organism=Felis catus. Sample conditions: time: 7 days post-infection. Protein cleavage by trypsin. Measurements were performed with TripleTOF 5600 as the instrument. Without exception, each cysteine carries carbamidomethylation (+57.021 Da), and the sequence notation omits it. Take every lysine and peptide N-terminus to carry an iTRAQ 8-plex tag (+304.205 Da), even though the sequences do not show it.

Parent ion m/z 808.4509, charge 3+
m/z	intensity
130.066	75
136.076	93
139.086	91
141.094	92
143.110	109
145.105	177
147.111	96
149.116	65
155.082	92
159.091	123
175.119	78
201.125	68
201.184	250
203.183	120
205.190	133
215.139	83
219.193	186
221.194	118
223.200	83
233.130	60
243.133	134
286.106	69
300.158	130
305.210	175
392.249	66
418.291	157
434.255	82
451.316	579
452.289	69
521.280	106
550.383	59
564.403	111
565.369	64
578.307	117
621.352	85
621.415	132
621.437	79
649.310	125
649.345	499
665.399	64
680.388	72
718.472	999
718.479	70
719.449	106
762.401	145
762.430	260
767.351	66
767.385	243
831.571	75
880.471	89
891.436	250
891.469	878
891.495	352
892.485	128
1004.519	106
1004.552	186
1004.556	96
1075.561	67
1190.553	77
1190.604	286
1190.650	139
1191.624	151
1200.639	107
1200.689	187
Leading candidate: SEGALELADVSSELPGLK
Conf.: high
Chemical formula: C92[13C]14H179N25[15N]2O36
Calculated mass: 2422.3416 Da
Taxon: Felis catus
Observed mass: 2422.331 Da
Assignments:
mz,ion
451.32,y(1)
564.40,y(2)
621.42,y(3)
718.48,y(4)
831.57,y(5)
392.25,b(1)
521.28,b(2)
578.31,b(3)
649.35,b(4)
762.43,b(5)
891.47,b(6)
1004.56,b(7)
1190.60,b(9)
621.35,a(4)
305.21,tag ion